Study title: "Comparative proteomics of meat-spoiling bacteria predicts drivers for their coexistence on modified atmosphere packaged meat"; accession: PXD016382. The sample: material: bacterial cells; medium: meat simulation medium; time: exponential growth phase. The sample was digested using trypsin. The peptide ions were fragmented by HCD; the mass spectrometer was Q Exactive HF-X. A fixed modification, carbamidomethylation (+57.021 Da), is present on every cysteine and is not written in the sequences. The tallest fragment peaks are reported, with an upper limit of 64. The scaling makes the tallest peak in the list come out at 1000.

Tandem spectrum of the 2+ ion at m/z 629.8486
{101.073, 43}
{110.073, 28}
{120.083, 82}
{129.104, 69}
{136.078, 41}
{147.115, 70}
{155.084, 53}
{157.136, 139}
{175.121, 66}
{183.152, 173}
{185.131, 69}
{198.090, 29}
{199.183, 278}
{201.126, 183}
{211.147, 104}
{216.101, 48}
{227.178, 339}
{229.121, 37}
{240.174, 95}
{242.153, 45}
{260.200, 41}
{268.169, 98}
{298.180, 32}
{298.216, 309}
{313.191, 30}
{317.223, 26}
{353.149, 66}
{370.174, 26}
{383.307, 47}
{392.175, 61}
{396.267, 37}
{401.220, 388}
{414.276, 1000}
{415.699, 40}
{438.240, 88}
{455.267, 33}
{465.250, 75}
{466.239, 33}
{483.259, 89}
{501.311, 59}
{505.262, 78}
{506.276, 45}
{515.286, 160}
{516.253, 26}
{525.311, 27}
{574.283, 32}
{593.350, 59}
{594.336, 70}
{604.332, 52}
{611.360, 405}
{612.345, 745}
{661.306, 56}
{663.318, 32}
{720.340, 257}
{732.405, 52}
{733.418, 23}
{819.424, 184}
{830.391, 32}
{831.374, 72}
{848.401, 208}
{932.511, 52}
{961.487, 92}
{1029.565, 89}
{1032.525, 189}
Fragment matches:
* 175.121 = y1 +R
* 401.220 = y3 +PE
* 516.253 = y4 +D
* 663.318 = y5 +F
* 720.340 = y6 +G
* 848.401 = y7 +Q
* 961.487 = y8 +I
* 1032.525 = y9 +A
* 227.178 = b2 +LL
* 298.216 = b3 +A
* 830.391 = y7-H2O
* 831.374 = y7-NH3
* 415.699 = y7-H2O^2+
* 199.183 = a2
* 313.191 = int AIQ
* 101.073 = imm Q
* 120.083 = imm F
Proposed peptide: LLAIQGFDPER (prob. 90%)
Formula: C57H91N15O17
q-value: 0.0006
Source protein: DNA topoisomerase (RAK27_06545, A0AAW9JPC2)
Residues: 327-337
Protein's organism: Carnobacterium maltaromaticum
Order not shown by the fragments: P9-E10